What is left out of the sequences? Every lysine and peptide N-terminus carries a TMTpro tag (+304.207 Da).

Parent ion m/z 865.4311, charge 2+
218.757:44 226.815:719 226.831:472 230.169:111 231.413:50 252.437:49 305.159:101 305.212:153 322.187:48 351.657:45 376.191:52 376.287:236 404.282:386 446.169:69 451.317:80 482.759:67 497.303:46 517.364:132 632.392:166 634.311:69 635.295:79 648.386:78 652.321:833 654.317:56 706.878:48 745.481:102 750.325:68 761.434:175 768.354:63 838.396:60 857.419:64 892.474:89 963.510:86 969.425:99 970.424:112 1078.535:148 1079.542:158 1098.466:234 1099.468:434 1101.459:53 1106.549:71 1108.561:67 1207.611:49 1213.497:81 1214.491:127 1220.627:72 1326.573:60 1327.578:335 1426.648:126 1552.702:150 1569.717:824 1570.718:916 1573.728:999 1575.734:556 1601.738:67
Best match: VLDEMADQMAFR
Probability: 99%
Monoisotopic mass: 1728.8500 Da
Precursor error: -1.3 ppm
Share of listed intensity explained: 33%
Bonds covered: 8 of 11
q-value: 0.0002
Source protein: Biopterin-dependent aromatic amino acid hydroxylase family profile domain-containing protein (Bd3537, Q6MHK4)
Protein positions: 280-291
Organism: Bdellovibrio bacteriovorus
Observed mass: 1728.848 Da
Order not fixed by the main ion series: Q8-A10, F11-R12
Peak assignments: {"305.159": "y2-17", "305.212": "tag ion", "322.187": "y2", "376.287": "a1", "404.282": "b1", "446.169": "internal MADQ", "517.364": "b2", "632.392": "b3", "635.295": "y5-17", "652.321": "y5", "750.325": "y6-17", "761.434": "b4", "892.474": "b5", "963.510": "b6", "969.425": "y8", "970.424": "y8 isotope", "1078.535": "b7", "1079.542": "b7 isotope", "1098.466": "y9", "1213.497": "y10", "1326.573": "y11"}

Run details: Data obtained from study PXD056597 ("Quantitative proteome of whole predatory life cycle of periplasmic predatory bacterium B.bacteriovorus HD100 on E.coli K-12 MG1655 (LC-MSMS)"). The material is from Bdellovibrio bacteriovorus HD100. Conditions of this sample: strain: HD100 and K-12 MG1655; material: cell pellet; genotype: wild type; medium: Ca/HEPES buffer. The sample was digested using trypsin. Spectrometer: Orbitrap Fusion Lumos.